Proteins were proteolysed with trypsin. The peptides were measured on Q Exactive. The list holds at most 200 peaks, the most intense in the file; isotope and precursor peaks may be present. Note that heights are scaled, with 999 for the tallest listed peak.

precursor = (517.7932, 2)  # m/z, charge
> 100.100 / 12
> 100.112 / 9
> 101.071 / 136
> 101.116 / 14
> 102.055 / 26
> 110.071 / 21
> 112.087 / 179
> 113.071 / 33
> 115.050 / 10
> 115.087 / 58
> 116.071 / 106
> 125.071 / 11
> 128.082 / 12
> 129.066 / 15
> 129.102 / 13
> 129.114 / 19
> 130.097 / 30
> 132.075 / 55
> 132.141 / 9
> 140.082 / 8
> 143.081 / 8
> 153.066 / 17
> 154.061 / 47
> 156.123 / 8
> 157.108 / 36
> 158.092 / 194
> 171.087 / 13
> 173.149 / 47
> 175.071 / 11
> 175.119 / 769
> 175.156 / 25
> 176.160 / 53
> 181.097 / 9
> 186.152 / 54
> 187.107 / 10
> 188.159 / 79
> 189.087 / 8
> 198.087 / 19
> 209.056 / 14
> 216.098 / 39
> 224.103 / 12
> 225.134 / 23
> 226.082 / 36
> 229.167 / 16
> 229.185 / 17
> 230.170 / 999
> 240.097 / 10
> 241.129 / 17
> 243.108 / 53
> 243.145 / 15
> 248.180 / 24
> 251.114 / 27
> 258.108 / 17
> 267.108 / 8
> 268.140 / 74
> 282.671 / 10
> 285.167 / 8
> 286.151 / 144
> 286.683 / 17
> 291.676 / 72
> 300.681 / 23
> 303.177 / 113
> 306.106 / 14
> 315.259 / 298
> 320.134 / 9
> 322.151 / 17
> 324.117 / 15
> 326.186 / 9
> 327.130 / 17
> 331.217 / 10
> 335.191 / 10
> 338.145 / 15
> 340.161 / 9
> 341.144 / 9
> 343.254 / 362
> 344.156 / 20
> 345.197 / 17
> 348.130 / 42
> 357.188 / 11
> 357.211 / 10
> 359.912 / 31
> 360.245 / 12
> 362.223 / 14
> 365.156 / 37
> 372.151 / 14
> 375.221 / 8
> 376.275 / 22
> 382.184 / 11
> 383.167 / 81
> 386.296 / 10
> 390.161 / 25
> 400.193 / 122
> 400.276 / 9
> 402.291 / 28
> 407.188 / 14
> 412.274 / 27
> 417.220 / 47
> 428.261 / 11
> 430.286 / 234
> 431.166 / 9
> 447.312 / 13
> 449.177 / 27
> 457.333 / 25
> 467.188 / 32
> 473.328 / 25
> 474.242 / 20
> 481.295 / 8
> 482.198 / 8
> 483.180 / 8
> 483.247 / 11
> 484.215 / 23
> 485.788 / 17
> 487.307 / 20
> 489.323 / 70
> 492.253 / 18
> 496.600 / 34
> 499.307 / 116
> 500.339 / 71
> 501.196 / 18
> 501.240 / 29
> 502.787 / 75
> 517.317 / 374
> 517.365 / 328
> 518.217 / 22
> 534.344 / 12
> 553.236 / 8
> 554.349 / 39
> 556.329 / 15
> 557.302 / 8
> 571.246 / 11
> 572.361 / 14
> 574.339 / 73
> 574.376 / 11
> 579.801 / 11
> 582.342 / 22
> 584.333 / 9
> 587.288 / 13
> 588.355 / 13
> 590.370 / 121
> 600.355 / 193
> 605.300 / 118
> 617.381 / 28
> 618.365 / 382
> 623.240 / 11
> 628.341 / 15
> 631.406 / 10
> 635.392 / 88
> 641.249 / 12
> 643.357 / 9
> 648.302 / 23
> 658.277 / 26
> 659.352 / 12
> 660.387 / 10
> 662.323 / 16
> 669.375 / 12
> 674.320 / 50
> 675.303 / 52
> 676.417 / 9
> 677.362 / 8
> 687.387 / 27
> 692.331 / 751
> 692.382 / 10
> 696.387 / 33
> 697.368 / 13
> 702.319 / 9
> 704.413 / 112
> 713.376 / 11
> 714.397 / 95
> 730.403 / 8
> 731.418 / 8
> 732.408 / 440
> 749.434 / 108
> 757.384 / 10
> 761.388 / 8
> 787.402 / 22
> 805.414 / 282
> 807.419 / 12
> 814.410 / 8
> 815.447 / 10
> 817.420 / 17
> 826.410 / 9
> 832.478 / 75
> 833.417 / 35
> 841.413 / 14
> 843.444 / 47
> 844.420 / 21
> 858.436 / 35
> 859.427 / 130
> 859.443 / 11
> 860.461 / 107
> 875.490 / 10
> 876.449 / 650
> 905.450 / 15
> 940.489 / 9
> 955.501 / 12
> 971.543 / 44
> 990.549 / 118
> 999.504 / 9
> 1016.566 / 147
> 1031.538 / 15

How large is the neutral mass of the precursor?
Evaluating 2 × (m/z − 1.00728) gives 1033.572 Da.

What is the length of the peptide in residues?
Residue count: 7.

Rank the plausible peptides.
(+229.16)-ISSTNQR [fairly high, 95%]

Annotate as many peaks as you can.
230.170 whole tag, 175.119 y1, 692.331 y6, 732.408 b5, 618.365 b4, 343.254 b1, 315.259 a1, 430.286 b2, 158.092 y1-NH3, 600.355 b4-H2O, 112.087 R-NH3 immonium, 286.151 y2-NH3, 101.071 Q immonium, 400.193 y3-NH3, 590.370 a4, 605.300 y5, 499.307 b3-H2O, 303.177 y2, 704.413 a5, 860.461 b6, 714.397 b5-H2O, 489.323 a3, 243.108 internal NQ, 675.303 y6-NH3, 674.320 y6-H2O, 417.220 y3, 843.444 b6-NH3, 216.098 internal TN, 157.108 y1-H2O, 501.240 y4-NH3, 402.291 a2, 412.274 b2-H2O, 390.161 internal SSTN, 344.156 internal TNQ, 198.087 internal TN-H2O, 129.114 R immonium, 587.288 y5-H2O, 175.071 internal SS, 189.087 internal ST, 285.167 y2-H2O